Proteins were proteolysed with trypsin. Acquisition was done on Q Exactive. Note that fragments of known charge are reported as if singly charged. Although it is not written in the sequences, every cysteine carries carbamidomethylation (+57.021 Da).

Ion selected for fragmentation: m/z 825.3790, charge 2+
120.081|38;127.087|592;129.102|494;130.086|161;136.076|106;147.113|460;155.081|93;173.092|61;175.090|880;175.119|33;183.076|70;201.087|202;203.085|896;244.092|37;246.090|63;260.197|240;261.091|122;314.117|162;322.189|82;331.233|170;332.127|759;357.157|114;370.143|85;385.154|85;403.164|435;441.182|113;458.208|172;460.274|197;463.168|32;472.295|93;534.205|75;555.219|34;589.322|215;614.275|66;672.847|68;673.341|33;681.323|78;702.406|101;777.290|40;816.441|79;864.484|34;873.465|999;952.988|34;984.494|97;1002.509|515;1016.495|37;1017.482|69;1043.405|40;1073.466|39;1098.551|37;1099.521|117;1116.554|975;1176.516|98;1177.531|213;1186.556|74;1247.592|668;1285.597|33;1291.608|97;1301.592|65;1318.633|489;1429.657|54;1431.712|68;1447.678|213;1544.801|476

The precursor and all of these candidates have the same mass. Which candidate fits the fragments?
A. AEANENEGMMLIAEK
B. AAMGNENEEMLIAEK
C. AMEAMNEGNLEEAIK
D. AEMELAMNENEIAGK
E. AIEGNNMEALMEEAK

C fits best.

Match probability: 99%
Peak labels:
129.102,y1-H2O
130.086,y1-NH3
147.113,y1
173.092,EA-CO internal
175.090,a2
183.076,EA-H2O internal
201.087,EA internal
203.085,b2
244.092,NE internal
246.090,MN internal
260.197,y2
261.091,ME internal
314.117,b3-H2O
331.233,y3
332.127,b3
385.154,b4-H2O
403.164,b4
460.274,y4
463.168,MEAM internal
534.205,b5
589.322,y5
702.406,y6
777.290,b7
816.441,y7
873.465,y8
984.494,y9-H2O
1002.509,y9
1098.551,y10-H2O
1099.521,y10-NH3
1116.554,y10
1247.592,y11
1318.633,y12
1429.657,y13-H2O
1447.678,y13